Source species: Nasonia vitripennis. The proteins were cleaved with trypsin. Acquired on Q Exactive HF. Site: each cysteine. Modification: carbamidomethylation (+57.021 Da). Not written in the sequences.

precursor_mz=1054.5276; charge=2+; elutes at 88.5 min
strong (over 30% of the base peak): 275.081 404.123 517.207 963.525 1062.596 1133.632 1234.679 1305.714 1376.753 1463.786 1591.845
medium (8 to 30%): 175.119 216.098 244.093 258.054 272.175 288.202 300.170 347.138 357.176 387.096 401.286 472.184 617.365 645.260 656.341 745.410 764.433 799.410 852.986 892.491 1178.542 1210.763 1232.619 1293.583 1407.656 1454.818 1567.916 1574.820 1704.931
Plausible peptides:
1) CNELQSAATAVAQFTDILR	99%
Calculated monoisotopic mass: 2107.0368 Da
Error: +1.8 ppm
Explained intensity: 82%
Bond coverage: 16 of 18
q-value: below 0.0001
Protein match: Microtubule-actin cross-linking factor 1 (A0A7M7Q4I4)
Organism: Nasonia vitripennis
Observed mass: 2107.041 Da
Residues whose order the peaks leave open: C1-N2, T15-D16
Peak assignments: 175.119 = y1, 216.098 = int. QS, 244.093 = int. NE, 258.054 = b2-17, 275.081 = b2, 288.202 = y2, 357.176 = int. NEL, 387.096 = b3-17, 401.286 = y3, 404.123 = b3, 517.207 = b4, 617.365 = y5, 645.260 = b5, 764.433 = y6, 892.491 = y7, 963.525 = y8, 1062.596 = y9, 1133.632 = y10, 1234.679 = y11, 1305.714 = y12, 1376.753 = y13, 1463.786 = y14, 1574.820 = y15-17, 1591.845 = y15, 1704.931 = y16